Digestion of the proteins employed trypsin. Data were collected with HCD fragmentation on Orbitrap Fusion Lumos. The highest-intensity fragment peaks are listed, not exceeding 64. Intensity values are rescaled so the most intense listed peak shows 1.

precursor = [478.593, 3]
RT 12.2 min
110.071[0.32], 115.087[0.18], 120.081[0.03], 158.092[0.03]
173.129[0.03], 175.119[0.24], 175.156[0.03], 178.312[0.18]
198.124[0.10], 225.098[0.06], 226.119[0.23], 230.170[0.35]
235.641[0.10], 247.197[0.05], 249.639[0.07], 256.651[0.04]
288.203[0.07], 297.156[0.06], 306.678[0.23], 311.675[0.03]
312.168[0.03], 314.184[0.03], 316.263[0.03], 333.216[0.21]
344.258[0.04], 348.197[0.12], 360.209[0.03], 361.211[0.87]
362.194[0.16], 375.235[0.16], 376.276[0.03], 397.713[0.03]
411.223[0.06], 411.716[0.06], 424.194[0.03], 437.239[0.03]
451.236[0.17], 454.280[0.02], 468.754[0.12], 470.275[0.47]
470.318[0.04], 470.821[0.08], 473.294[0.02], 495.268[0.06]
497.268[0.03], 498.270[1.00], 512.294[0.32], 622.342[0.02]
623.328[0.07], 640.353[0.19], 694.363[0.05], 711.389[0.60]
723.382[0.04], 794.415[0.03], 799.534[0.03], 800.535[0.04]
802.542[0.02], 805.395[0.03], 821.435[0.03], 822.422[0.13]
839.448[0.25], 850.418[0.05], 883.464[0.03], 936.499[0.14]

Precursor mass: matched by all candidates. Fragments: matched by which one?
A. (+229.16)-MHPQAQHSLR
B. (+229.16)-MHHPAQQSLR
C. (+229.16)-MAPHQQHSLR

(+229.16)-MHPQAQHSLR (A). Per candidate, the matched b and y ions number 17 for A, 8 for B and 9 for C.

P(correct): 99%
Matched peaks:
- 175.119: y1
- 288.203: y2
- 375.235: y3
- 512.294: y4
- 256.651: y4 2+
- 640.353: y5
- 711.389: y6
- 839.448: y7
- 936.499: y8
- 468.754: y8 2+
- 361.211: b1
- 498.270: b2
- 249.639: b2 2+
- 723.382: b4
- 362.194: b4 2+
- 794.415: b5
- 397.713: b5 2+
- 158.092: y1-NH3
- 495.268: y4-NH3
- 622.342: y5-H2O
- 623.328: y5-NH3
- 311.675: y5-H2O 2+
- 312.168: y5-NH3 2+
- 694.363: y6-NH3
- 821.435: y7-H2O
- 822.422: y7-NH3
- 411.223: y7-H2O 2+
- 411.716: y7-NH3 2+
- 333.216: a1
- 470.275: a2
- 198.124: PQ-CO internal
- 225.098: HS internal
- 226.119: PQ internal
- 297.156: PQA internal
- 424.194: AQHS internal
- 110.071: H immonium
- 230.170: cleaved tag